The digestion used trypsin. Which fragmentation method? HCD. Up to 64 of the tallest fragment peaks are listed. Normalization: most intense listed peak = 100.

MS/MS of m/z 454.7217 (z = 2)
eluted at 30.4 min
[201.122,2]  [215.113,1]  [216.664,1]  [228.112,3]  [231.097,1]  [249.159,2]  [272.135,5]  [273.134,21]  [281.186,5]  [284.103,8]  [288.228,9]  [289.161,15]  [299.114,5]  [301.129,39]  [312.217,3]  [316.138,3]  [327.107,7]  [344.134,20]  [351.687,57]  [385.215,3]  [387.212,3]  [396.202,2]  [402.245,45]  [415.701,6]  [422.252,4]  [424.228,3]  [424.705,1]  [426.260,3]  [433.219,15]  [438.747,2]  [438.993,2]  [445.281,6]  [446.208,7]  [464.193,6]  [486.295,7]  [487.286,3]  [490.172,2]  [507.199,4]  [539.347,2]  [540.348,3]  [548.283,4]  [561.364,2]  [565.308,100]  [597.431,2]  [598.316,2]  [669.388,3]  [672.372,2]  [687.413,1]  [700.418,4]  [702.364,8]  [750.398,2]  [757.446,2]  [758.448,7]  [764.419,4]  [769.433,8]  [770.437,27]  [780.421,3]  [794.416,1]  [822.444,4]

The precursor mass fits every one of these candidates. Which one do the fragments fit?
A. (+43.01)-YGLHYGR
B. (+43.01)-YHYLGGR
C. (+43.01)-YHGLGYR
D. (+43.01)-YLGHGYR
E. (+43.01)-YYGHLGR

B, peptide (+43.01)-YHYLGGR. Matches among the b and y ions: 2 for A, 7 for B, 4 for C, 2 for D and 2 for E.

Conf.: secure
Peaks accounted for:
* 565.308 = y5
* 351.687 = y6^2+
* 402.245 = y4
* 301.129 = HY internal
* 273.134 = HY-CO internal
* 344.134 = b2
* 289.161 = y3
* 702.364 = y6
* 446.208 = precursor-NH3^2+
* 272.135 = y3-NH3
* 548.283 = y5-NH3
* 507.199 = b3
* 385.215 = y4-NH3
* 316.138 = a2
* 215.113 = y2-NH3